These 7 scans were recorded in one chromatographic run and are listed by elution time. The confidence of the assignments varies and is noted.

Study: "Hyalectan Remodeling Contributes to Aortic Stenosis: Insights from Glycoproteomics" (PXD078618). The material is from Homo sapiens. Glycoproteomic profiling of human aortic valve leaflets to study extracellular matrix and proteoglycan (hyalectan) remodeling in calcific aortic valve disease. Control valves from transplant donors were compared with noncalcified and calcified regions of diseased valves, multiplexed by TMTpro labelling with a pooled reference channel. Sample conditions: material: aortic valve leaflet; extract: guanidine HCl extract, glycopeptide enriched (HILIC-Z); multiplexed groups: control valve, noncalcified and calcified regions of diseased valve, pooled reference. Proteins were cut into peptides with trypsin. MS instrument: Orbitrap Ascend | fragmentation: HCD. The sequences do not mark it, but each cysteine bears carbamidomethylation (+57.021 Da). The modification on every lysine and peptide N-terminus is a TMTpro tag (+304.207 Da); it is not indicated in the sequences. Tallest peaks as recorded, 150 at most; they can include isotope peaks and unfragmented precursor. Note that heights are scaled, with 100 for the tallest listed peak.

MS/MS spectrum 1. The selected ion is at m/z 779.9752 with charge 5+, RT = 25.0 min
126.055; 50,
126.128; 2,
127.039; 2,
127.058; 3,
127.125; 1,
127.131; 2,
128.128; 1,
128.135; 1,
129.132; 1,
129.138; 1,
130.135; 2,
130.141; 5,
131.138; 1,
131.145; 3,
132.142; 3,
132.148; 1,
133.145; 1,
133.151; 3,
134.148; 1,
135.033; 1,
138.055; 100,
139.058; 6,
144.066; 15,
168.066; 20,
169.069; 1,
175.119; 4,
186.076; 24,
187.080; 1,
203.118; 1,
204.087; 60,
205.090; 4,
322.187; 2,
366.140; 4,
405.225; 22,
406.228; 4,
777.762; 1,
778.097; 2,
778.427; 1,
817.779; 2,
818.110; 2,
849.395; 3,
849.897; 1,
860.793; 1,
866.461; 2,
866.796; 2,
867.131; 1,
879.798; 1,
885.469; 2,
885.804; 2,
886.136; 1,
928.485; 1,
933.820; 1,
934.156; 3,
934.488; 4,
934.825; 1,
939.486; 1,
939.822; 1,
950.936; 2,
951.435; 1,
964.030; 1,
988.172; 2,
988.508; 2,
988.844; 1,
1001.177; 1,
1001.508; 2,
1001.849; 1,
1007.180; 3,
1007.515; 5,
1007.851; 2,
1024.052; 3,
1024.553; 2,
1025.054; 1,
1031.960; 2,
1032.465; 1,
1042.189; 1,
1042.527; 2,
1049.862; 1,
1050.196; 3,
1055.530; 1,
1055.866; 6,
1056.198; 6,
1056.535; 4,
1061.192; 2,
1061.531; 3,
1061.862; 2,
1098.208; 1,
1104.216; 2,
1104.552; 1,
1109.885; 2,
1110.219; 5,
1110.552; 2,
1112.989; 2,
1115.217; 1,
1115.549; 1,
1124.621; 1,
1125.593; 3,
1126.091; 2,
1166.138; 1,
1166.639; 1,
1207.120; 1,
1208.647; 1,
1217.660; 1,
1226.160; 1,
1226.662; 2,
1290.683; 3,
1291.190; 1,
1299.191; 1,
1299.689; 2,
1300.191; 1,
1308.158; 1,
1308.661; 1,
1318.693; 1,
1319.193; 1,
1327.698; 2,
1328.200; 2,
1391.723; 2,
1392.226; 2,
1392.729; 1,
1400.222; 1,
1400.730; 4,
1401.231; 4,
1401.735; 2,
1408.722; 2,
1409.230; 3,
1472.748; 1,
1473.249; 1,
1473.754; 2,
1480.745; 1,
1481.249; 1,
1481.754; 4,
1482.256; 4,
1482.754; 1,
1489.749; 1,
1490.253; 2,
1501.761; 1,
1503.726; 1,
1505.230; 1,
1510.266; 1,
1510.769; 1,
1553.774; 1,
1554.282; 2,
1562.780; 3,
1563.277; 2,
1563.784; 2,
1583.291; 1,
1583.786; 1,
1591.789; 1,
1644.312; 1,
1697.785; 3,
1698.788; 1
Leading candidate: no reliable match

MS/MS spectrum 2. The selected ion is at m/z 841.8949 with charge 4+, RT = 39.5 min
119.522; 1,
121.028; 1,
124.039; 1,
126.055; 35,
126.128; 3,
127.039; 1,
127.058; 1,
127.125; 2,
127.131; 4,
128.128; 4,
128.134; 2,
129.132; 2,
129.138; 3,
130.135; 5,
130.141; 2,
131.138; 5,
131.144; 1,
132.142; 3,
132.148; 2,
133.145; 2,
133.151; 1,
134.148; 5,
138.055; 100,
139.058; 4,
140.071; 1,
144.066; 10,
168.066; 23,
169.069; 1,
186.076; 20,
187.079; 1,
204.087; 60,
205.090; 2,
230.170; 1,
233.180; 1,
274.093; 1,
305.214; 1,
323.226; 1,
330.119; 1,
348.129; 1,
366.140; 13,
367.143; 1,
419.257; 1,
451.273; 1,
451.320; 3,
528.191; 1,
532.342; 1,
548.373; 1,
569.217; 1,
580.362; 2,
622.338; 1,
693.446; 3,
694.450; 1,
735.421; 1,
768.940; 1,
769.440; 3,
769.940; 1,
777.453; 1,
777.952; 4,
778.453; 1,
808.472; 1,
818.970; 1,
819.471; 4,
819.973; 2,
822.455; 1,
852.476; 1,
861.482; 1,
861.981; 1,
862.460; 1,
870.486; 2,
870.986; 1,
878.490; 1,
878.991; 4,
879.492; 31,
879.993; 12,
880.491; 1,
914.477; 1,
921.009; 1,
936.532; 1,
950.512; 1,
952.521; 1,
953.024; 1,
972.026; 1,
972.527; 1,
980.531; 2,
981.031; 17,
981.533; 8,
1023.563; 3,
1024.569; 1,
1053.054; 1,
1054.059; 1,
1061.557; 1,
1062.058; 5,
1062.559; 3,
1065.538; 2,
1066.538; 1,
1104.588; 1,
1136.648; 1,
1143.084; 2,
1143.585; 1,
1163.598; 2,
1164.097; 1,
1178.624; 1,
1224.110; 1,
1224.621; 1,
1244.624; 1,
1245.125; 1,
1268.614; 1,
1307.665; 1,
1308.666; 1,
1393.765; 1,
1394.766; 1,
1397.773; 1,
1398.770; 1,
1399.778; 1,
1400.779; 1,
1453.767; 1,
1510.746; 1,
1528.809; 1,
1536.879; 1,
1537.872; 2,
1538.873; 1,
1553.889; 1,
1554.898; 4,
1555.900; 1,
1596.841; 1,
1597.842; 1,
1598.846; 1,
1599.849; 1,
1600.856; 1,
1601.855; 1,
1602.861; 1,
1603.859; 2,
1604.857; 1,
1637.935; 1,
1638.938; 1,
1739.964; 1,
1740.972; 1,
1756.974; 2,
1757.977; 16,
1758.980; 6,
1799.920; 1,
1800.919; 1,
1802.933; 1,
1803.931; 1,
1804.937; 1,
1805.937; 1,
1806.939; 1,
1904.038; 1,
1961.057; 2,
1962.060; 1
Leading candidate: N(+1809.67)ISQDLEK, 90%
Identified fragments:
451.320: y1 +K
580.362: y2 +E
693.446: y3 +L
808.472: y4 +D
1023.563: y6 +SQ
1136.648: y7 +I
138.055: ox HexNAc fragment
144.066: ox HexNAc fragment
168.066: ox HexNAc-2H2O
186.076: ox HexNAc-H2O
204.087: ox HexNAc
366.140: ox HexHexNAc
777.952: Y0++
879.492: Y1++
952.521: Y1+Fuc++
981.031: Y2++
1062.058: Y3++
1143.084: Y4++
1554.898: Y0
1757.977: Y1
1961.057: Y2
305.214: intact tag
126.128: reporter
127.125: reporter
127.131: reporter
128.128: reporter
128.134: reporter
129.132: reporter
129.138: reporter
130.135: reporter
130.141: reporter
131.138: reporter
131.144: reporter
132.142: reporter
132.148: reporter
133.145: reporter
133.151: reporter
134.148: reporter
139.058: ox HexNAc fragment isotope
169.069: ox HexNAc-2H2O isotope
187.079: ox HexNAc-H2O isotope
205.090: ox HexNAc isotope
367.143: ox HexHexNAc isotope
694.450: y3 isotope
778.453: Y0++ isotope
879.993: Y1++ isotope
880.491: Y1++ 2nd isotope
953.024: Y1+Fuc++ isotope
981.533: Y2++ isotope
1024.569: y6 isotope
1062.559: Y3++ isotope
1143.585: Y4++ isotope
1555.900: Y0 isotope
1758.980: Y1 isotope
1962.060: Y2 isotope

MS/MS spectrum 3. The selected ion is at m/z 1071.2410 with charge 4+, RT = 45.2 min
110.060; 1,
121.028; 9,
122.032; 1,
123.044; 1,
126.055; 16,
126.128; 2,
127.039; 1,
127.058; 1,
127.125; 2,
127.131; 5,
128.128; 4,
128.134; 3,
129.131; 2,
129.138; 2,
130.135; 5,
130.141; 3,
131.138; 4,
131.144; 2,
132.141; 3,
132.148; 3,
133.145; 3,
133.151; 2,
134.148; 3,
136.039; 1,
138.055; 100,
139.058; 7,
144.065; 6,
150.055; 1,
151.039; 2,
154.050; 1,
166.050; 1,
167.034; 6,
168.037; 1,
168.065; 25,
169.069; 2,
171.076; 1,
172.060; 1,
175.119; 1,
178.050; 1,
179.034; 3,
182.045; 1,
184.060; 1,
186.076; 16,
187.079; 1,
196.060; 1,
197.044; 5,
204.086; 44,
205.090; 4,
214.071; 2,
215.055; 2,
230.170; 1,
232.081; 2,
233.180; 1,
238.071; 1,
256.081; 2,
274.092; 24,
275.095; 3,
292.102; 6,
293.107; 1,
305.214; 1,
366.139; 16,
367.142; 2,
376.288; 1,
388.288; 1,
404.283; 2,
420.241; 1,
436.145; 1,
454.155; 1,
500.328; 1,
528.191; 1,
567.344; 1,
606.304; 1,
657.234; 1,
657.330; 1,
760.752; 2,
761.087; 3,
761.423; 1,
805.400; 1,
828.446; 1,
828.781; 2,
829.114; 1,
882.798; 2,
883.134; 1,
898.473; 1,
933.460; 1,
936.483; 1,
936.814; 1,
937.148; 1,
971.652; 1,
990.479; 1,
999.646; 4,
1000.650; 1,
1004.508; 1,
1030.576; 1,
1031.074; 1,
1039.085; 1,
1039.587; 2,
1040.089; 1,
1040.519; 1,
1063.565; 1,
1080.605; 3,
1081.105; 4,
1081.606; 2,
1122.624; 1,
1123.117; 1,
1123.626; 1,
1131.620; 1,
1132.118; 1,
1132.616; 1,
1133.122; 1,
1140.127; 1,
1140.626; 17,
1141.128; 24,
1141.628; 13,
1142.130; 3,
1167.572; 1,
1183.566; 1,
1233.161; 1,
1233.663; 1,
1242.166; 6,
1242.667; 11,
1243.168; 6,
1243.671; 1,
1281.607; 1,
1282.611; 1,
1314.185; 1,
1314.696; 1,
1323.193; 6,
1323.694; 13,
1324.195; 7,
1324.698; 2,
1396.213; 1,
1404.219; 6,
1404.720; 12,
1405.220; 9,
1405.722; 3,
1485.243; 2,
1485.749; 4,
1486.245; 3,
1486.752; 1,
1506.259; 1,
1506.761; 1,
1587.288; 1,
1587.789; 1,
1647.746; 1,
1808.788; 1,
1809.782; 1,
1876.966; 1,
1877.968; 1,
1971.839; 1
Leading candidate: VYKPSAGN(+2204.77)NSLYR, 90%
Identified fragments:
175.119: y1 +R
404.283: b1 +V
999.646: b3 +YK
828.446: y12-H2O++
138.055: ox HexNAc fragment
144.065: ox HexNAc fragment
168.065: ox HexNAc-2H2O
186.076: ox HexNAc-H2O
204.086: ox HexNAc
274.092: ox NeuAc-H2O
292.102: ox NeuAc
366.139: ox HexHexNAc
760.752: Y1+++
1039.085: Y0++
1140.626: Y1++
1242.166: Y2++
1323.193: Y3++
1404.219: Y4++
1485.243: Y5++
305.214: intact tag
126.128: reporter
127.125: reporter
127.131: reporter
128.128: reporter
128.134: reporter
129.131: reporter
129.138: reporter
130.135: reporter
130.141: reporter
131.138: reporter
131.144: reporter
132.141: reporter
132.148: reporter
133.145: reporter
133.151: reporter
134.148: reporter
139.058: ox HexNAc fragment isotope
169.069: ox HexNAc-2H2O isotope
187.079: ox HexNAc-H2O isotope
205.090: ox HexNAc isotope
275.095: ox NeuAc-H2O isotope
293.107: ox NeuAc isotope
367.142: ox HexHexNAc isotope
761.087: Y1+++ isotope
761.423: Y1+++ 2nd isotope
1000.650: b3 isotope
1039.587: Y0++ isotope
1040.089: Y0++ 2nd isotope
1141.128: Y1++ isotope
1141.628: Y1++ 2nd isotope
1142.130: Y1++ 3rd isotope
1242.667: Y2++ isotope
1243.168: Y2++ 2nd isotope
1243.671: Y2++ 3rd isotope
1323.694: Y3++ isotope
1324.195: Y3++ 2nd isotope
1324.698: Y3++ 3rd isotope
1404.720: Y4++ isotope
1405.220: Y4++ 2nd isotope
1405.722: Y4++ 3rd isotope
1485.749: Y5++ isotope
1486.245: Y5++ 2nd isotope
1486.752: Y5++ 3rd isotope

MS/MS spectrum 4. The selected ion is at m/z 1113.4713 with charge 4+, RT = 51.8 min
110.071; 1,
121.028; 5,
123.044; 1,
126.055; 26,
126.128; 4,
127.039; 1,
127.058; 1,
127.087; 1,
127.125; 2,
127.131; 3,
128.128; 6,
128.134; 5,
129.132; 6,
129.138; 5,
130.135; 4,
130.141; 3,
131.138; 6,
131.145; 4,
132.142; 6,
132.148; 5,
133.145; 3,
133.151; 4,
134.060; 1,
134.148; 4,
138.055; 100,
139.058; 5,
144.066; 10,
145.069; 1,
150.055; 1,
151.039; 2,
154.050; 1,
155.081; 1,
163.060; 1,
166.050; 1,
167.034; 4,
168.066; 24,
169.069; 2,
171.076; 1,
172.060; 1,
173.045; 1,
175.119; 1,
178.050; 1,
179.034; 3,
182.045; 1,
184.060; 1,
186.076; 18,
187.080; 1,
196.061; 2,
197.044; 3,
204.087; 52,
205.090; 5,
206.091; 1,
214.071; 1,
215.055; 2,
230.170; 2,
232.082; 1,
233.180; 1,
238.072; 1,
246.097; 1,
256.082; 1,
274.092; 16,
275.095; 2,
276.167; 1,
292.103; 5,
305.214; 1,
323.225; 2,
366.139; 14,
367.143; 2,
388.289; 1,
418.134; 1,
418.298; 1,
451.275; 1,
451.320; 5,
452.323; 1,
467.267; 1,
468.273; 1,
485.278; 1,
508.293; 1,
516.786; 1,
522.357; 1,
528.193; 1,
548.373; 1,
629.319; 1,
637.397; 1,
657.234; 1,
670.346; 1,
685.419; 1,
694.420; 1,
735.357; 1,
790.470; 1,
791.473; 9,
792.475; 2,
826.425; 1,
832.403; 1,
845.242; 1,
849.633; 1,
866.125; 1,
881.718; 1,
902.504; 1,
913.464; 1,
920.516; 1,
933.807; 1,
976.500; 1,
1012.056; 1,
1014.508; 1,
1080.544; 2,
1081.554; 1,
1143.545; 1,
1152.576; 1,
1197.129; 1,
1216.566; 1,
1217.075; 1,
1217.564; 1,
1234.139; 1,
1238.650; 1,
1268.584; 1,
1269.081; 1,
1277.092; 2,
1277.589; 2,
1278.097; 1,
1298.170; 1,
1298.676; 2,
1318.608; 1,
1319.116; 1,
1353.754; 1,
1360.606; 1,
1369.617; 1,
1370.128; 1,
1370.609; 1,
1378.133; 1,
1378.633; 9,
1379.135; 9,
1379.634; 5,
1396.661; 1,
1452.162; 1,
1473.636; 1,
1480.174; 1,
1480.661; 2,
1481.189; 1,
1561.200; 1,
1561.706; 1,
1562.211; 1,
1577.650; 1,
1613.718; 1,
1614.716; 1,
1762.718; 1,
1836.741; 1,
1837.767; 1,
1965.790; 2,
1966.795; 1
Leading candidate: no peptide assigned

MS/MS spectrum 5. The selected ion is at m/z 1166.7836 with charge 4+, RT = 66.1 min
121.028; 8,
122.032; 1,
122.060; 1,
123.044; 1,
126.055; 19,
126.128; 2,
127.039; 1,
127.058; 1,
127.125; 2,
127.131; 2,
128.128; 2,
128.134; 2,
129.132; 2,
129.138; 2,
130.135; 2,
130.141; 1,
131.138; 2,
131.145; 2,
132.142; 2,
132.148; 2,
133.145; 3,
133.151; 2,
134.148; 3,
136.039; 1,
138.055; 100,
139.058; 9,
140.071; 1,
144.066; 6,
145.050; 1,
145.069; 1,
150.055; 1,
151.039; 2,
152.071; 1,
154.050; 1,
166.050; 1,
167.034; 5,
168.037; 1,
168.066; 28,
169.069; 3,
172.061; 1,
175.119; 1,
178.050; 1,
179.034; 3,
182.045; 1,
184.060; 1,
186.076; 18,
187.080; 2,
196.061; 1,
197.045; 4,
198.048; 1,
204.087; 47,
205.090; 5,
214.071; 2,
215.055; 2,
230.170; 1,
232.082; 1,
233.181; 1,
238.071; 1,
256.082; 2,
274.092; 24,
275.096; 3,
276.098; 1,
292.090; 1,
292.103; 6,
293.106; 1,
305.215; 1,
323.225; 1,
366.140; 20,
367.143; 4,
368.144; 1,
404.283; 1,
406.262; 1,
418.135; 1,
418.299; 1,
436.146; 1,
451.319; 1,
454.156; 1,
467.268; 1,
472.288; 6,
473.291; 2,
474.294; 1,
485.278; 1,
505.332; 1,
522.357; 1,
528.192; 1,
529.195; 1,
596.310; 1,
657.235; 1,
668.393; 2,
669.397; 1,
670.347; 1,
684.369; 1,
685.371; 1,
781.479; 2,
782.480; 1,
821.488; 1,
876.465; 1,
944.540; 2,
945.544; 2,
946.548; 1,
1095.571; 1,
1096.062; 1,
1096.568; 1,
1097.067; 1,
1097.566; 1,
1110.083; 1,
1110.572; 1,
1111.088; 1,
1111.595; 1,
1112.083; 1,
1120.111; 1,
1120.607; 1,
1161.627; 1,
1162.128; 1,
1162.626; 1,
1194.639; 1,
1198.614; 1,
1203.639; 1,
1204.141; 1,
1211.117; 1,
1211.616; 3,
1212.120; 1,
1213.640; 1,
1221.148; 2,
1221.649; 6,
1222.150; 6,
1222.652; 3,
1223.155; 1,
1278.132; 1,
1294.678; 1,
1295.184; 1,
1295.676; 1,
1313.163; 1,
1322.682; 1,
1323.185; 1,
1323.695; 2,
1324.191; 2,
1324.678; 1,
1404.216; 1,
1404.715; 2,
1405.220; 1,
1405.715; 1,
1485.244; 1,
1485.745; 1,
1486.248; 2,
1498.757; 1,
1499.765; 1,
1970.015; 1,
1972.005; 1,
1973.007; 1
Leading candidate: no confident match

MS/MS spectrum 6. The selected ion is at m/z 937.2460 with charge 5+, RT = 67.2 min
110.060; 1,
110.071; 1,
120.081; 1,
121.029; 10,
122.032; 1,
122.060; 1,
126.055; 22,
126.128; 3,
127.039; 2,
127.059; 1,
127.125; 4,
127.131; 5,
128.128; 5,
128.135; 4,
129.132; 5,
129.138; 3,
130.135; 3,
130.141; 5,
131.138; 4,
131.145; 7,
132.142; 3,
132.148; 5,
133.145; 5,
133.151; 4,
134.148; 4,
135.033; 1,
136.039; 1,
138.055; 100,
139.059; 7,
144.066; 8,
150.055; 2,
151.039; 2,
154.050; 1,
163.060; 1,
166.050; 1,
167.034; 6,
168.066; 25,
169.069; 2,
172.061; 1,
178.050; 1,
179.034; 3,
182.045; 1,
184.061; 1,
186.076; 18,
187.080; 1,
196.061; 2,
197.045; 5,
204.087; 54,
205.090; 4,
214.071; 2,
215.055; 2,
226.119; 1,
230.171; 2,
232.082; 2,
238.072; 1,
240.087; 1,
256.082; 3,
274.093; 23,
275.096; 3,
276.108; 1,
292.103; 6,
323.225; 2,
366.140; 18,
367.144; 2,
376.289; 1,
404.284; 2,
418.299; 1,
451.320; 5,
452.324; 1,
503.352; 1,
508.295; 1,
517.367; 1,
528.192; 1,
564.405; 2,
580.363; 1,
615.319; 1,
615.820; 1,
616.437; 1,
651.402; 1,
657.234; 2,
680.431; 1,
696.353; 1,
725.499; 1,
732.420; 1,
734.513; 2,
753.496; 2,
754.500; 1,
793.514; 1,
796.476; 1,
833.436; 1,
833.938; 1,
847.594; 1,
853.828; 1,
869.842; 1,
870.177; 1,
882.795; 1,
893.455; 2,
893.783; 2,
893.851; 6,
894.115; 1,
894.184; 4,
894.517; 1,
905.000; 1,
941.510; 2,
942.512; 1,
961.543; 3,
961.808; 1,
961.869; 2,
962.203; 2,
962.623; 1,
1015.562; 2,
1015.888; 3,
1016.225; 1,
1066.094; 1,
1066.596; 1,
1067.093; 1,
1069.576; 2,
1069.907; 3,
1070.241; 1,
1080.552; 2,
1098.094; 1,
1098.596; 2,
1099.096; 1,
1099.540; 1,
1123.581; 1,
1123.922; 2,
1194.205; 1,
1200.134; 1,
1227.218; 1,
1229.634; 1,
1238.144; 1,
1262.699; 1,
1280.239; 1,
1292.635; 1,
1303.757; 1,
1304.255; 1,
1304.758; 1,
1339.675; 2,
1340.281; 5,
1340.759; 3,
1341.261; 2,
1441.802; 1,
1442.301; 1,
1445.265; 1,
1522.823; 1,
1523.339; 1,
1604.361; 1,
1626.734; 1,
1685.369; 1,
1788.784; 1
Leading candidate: unknown

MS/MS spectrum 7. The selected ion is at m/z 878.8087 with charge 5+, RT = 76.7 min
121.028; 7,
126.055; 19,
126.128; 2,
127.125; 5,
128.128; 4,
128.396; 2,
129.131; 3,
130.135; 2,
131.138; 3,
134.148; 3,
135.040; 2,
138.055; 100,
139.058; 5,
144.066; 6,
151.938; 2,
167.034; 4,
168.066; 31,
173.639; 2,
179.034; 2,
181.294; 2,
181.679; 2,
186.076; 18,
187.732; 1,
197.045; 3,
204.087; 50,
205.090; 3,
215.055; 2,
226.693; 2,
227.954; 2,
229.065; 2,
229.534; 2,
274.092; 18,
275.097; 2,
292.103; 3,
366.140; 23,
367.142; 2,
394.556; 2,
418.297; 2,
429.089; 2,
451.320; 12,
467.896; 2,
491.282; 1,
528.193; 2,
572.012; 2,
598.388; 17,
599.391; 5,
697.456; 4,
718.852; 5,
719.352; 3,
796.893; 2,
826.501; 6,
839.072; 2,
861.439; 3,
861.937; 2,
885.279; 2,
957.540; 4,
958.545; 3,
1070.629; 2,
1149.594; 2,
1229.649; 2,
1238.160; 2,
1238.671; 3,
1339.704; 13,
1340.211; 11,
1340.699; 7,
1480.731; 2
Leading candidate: LGACN(+1913.68)DTLQQLMEVFK isolated at M+1, 90%
Identified fragments:
451.320: y1 +K
598.388: y2 +F
697.456: y3 +V
826.501: y4 +E
957.540: y5 +M
1070.629: y6 +L
418.297: b1 +L
1149.594: b8
138.055: ox HexNAc fragment
144.066: ox HexNAc fragment
168.066: ox HexNAc-2H2O
186.076: ox HexNAc-H2O
204.087: ox HexNAc
274.092: ox NeuAc-H2O
292.103: ox NeuAc
366.140: ox HexHexNAc
528.193: ox Hex2HexNAc
1238.160: Y0++
1339.704: Y1++
126.128: reporter
127.125: reporter
128.128: reporter
129.131: reporter
130.135: reporter
131.138: reporter
134.148: reporter
139.058: ox HexNAc fragment isotope
205.090: ox HexNAc isotope
275.097: ox NeuAc-H2O isotope
367.142: ox HexHexNAc isotope
599.391: y2 isotope
958.545: y5 isotope
1238.671: Y0++ isotope
1340.211: Y1++ isotope